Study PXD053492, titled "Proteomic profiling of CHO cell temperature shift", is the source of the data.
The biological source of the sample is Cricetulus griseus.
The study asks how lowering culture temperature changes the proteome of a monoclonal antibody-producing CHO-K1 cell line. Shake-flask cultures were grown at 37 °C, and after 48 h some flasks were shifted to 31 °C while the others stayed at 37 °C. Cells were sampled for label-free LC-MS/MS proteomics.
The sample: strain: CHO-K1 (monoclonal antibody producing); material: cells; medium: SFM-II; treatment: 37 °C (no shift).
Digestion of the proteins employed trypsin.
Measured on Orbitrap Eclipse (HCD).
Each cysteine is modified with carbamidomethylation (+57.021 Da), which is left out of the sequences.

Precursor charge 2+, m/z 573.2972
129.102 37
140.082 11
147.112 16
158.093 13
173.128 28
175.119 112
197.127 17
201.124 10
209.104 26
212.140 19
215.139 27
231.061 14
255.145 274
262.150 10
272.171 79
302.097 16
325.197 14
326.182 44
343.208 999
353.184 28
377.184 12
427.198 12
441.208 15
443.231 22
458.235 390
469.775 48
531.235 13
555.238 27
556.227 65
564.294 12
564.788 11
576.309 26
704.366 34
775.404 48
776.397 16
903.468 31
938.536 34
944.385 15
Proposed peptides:
1. ELQAQNSLSR, 90%
PTMs: none
Formula: C46H80N16O18
Matched intensity: 14%
Cleavages seen: 6 of 9
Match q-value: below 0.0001
From protein: N-acetyl-D-glucosamine kinase (Nagk, A0A8C2L9W5)
Protein positions: 292-301
Protein's organism: Cricetulus griseus
Measured neutral mass: 1144.580 Da
Order not shown by the fragments: E1-L2, N6-L8
Identified fragments:
129.102 37 unassigned
140.082 11 unassigned
147.112 16 unassigned
158.093 13 y1-NH3
173.128 28 unassigned
175.119 112 y1
197.127 17 unassigned
201.124 10 unassigned
209.104 26 unassigned
212.140 19 unassigned
215.139 27 a2
231.061 14 unassigned
255.145 274 unassigned
262.150 10 y2
272.171 79 unassigned
302.097 16 unassigned
325.197 14 unassigned
326.182 44 unassigned
343.208 999 unassigned
353.184 28 b3-H2O
377.184 12 unassigned
427.198 12 unassigned
441.208 15 unassigned
443.231 22 y8-H2O 2+
458.235 390 unassigned
469.775 48 unassigned
531.235 13 unassigned
555.238 27 unassigned
556.227 65 unassigned
564.294 12 prec-H2O 2+
564.788 11 prec-NH3 2+
576.309 26 y5
704.366 34 y6
775.404 48 y7
776.397 16 unassigned
903.468 31 y8
938.536 34 unassigned
944.385 15 unassigned